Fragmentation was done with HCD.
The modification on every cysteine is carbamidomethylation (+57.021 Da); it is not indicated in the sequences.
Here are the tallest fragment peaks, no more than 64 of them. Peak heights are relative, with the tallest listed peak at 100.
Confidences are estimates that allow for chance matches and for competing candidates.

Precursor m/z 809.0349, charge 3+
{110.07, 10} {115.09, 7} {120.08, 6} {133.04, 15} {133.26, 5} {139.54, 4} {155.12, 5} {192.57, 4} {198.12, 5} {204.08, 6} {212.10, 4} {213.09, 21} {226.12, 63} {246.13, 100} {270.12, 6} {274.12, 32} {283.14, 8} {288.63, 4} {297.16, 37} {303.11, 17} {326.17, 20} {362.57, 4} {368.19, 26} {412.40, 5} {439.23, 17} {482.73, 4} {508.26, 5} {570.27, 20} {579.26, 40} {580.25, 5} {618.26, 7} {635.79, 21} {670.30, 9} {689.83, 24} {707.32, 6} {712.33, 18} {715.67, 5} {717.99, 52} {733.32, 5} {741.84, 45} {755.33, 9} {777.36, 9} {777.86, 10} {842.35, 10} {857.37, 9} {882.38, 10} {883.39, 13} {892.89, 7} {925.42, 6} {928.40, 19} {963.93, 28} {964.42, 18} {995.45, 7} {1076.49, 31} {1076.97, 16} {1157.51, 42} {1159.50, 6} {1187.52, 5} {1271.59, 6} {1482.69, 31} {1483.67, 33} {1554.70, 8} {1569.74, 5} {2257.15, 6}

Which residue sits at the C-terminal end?
The residue is asparagine (N).

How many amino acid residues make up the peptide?
Peptide length = 23 residues.

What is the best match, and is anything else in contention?
CLPQAAACAPDLPAFSHGGFSHN - 99%

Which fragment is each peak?
110.07 = imm(H); 120.08 = imm(F); 133.04 = a1; 198.12 = PQ-CO internal; 213.09 = PD internal; 226.12 = PQ internal; 246.13 = a2; 270.12 = y2; 274.12 = b2; 297.16 = PQA internal; 303.11 = AAC internal; 326.17 = PDL internal; 368.19 = PQAA internal; 439.23 = PQAAA internal; 570.27 = b5; 579.26 = y11^2; 618.26 = y6; 635.79 = y12^2; 712.33 = b7; 717.99 = y21^3; 733.32 = y14-NH3^2; 741.84 = y14^2; 755.33 = y7; 777.36 = y15^2; 777.86 = y15^2 iso1; 842.35 = y8; 857.37 = y16^2; 892.89 = y17^2; 925.42 = b9-H2O; 928.40 = y18^2; 963.93 = y19^2; 1076.49 = y21^2; 1157.51 = y11; 1482.69 = y14